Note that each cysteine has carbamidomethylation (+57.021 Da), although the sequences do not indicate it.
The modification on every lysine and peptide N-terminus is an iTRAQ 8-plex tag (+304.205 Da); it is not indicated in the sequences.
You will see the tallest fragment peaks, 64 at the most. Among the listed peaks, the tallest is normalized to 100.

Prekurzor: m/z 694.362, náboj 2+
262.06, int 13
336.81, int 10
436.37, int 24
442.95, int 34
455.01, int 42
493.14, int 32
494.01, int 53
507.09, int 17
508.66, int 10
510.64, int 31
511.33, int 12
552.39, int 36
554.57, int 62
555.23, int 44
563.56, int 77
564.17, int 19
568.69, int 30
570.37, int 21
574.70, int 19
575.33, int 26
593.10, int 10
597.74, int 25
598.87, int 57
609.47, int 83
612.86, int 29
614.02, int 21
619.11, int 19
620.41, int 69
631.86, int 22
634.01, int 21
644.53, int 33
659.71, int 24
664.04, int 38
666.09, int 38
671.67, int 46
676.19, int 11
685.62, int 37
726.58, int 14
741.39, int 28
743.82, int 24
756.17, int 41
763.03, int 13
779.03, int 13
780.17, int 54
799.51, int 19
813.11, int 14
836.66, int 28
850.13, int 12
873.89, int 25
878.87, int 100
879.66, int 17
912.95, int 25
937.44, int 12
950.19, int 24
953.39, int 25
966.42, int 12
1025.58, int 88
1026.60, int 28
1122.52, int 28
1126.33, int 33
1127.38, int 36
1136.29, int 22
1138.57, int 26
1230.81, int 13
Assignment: GNVGFVFTNE
Confidence in the match: 0.99
Not ruled out: none
Modified residues: only the fixed ones; Formula: C56[13C]7H94N15[15N]O19; Share of listed intensity explained: 15%; Bonds covered: 5 of 9; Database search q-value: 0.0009; Neutral mass: 1386.709 Da; Peptide ends: one end was not made by the enzyme; Order not shown by the fragments: G1-V3, V6-F7, N9-E10
Explained peaks:
y2	262.06
b3	575.33
y5	609.47
precursor-H2O²⁺	685.62
y6	756.17
b7	1025.58

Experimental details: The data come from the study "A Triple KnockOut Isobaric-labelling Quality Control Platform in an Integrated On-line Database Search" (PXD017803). The sample was obtained from Saccharomyces cerevisiae. Yeast digests labelled with TMTpro following the SL-TMT protocol; analysed on Orbitrap Fusion/Fusion Lumos by real-time search SPS-MS3 or high-resolution MS2. Protease: trypsin. Fragmented using CID. Fragment masses are of low resolution, good to about 0.5 m/z.